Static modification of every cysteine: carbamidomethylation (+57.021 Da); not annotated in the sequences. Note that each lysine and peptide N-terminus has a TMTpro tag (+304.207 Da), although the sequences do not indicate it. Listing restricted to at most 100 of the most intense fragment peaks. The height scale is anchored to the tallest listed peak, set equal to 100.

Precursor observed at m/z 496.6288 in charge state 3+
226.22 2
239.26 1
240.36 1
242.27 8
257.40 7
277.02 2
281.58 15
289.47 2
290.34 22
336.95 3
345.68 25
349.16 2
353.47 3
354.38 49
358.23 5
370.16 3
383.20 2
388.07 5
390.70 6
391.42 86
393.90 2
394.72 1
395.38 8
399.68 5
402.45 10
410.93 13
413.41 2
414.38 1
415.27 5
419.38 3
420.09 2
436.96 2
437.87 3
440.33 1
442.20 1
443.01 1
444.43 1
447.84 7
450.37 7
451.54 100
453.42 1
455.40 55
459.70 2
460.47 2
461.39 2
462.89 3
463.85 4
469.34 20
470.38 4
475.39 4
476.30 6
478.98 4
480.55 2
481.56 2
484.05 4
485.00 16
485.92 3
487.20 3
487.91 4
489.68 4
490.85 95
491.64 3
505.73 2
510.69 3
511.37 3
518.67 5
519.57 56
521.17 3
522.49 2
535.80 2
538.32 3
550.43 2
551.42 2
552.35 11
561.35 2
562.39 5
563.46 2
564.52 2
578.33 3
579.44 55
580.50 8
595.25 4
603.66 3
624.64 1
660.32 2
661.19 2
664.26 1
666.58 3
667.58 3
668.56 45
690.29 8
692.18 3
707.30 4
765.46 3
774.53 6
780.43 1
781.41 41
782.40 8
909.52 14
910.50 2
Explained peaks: 451.54 (y1), 490.85 (precursor-H2O+++), 391.42 (b4++), 519.57 (b6++), 579.44 (y2), 455.40 (b5++), 354.38 (y3++), 668.56 (b3), 781.41 (b4), 290.34 (y2++), 909.52 (b5), 410.93 (y4++), 782.40 (b4 iso1), 580.50 (y2 iso1), 910.50 (b5 iso1)
Proposed peptide: DTFLQQK
Match probability: 0.99
Competing matches: none
Chemical formula: C55[13C]14H112N12[15N]4O19 | Calculated monoisotopic mass: 1486.8641 Da | Cleavages seen: 4 of 6 | Protein match: WASH complex subunit 4 (WASHC4, Q2M389) | Position in protein: 388-394 | Measured neutral mass: 1486.865 Da

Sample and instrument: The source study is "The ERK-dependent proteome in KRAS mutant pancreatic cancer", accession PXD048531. Source organism: Homo sapiens. The study maps ERK-dependent protein and phosphosite changes in KRAS mutant pancreatic cancer cell lines treated with the selective ERK1/2 inhibitor SCH772984 or DMSO for 1 and 24 h. Each cell line forms one TMTpro 16-plex set (quadruplicates per condition and time), fractionated by high-pH reversed phase and analysed for global proteome and Fe-NTA/TiO2-enriched phosphoproteome. The digest was prepared with trypsin. Measured on Orbitrap Fusion Lumos (CID). Low-resolution MS/MS; allow 0.5 m/z on fragment masses.